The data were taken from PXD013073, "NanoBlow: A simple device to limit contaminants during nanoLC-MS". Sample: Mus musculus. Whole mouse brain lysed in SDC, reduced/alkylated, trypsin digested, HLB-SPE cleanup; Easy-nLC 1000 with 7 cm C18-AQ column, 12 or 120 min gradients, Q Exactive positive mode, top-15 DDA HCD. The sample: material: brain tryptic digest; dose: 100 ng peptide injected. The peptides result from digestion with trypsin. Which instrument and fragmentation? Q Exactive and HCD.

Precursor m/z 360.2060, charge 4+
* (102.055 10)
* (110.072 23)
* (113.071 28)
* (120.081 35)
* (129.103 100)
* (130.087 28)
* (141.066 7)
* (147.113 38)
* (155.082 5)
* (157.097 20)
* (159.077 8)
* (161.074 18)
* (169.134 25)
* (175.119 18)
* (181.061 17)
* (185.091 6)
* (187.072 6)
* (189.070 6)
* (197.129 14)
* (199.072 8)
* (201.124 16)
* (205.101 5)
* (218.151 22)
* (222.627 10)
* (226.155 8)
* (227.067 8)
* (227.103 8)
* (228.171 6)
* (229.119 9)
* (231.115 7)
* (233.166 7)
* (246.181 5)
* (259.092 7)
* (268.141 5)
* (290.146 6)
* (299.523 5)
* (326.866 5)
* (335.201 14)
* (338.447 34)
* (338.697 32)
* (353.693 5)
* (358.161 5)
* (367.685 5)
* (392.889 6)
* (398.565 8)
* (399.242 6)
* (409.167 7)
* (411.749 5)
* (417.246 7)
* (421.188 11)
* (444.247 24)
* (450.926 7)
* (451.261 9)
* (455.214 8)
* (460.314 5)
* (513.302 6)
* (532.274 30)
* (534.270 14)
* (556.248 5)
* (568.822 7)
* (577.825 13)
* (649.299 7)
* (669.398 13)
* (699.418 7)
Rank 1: SPVEEVKPKPEAK [0.99]
PTMs: none | Explained intensity: 49% | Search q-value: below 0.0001 | Source protein: Neurofilament medium polypeptide (Nefm, P08553) | Position in protein: 610-622 | Species: Mus musculus | Observed mass: 1436.795 Da | Order taken from the database: V6-K7, P8-K9, P10-E11
Assignments:
| m/z | ion |
|---|---|
| 102.06 | immonium E |
| 129.10 | y1-H2O |
| 130.09 | y1-NH3 |
| 147.11 | y1 |
| 157.10 | a2 |
| 185.09 | b2 |
| 201.12 | y2-NH3 |
| 218.15 | y2 |
| 222.63 | y4^2 |
| 299.52 | y8^3 |
| 335.20 | y6^2 |
| 338.45 | y12^4 |
| 338.70 | y12^4 isotope |
| 358.16 | int. VEE |
| 444.25 | y4 |
| 450.93 | y12^3 |
| 451.26 | y12^3 isotope |
| 455.21 | int. PVEE |
| 513.30 | y9^2 |
| 568.82 | y10-H2O^2 |
| 577.83 | y10^2 |
| 669.40 | y6 |